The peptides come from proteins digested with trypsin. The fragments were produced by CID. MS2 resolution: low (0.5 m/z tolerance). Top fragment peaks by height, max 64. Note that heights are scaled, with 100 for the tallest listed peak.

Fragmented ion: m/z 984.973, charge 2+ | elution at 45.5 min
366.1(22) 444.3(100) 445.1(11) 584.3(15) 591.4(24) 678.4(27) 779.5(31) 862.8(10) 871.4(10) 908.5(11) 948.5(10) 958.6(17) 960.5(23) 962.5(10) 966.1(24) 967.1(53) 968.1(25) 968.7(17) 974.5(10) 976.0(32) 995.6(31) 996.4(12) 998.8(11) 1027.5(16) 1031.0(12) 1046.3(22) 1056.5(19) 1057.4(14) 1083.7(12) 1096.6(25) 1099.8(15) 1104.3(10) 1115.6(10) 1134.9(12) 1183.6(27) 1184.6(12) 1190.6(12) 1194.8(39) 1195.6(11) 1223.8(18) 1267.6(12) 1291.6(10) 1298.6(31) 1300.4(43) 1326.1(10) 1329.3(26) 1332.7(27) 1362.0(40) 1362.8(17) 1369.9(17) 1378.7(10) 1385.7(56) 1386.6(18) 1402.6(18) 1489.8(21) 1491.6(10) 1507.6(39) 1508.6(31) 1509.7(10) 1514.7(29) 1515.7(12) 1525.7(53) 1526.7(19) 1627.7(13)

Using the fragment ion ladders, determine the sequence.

The neutral mass calculated from the precursor m/z 984.973 and charge 2+ is 1967.931 Da.

The y series goes from the C-terminus, and its starting value is water plus a proton (19.018):
y ion 444.3: +425.3 = an unassigned stretch
y ion 591.4: +147.1 = F
y ion 678.4: +87.0 = S
y ion 779.5: +101.1 = T
y ion 908.5: +129.0 = E
y ion 995.6: +87.1 = S
y ion 1096.6: +101.0 = T
y ion 1183.6: +87.0 = S
y ion 1298.6: +115.0 = D
y ion 1385.7: +87.1 = S
y ion 1514.7: +129.0 = E
y ion 1627.7: +113.0 = L/I
What remains between the final y ion and the whole peptide (MH+)? 341.2 = an unassigned stretch

b ladder (N-terminus first), start = proton (1.007):
b ion 584.3: +583.3 = an unassigned stretch
b ion 974.5: +390.2 = an unassigned stretch
b ion 1190.6: +216.1 = a gap that may be C + L/I, or D + T, or E + S (this step gives no order)
b ion 1291.6: +101.0 = T
b ion 1378.7: +87.1 = S
b ion 1525.7: +147.0 = F
What remains between the final b ion and the whole peptide (MH+, less water)? 425.2 = an unassigned stretch

From these steps alone: <gap 341.2>LESDSTSETSF<gap 425.3>. L = Leu or Ile.

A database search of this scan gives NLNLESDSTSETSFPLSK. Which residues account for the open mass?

- NLN: calculated 341.170, observed 341.2
- PLSK: calculated 425.264, observed 425.3
The whole peptide comes to 1967.932 Da, against 1967.931 measured.

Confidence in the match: confident, 99%
Explained peaks:
444.3  y4
1385.7  y13
1525.7  b14
1507.6  b14-18
976.0  parent-18^2
1298.6  y12
1508.6  b14-18 iso1
995.6  y9
779.5  y7
1514.7  y14
1183.6  y11
678.4  y6
1096.6  y10
591.4  y5
1526.7  b14 iso1
1386.6  y13 iso1
584.3  b5
1627.7  y15
996.4  y9 iso1
1190.6  b11
1184.6  y11 iso1
1515.7  y14 iso1
445.1  y4 iso1
908.5  y8
1291.6  b12
974.5  b9
1378.7  b13
871.4  y16^2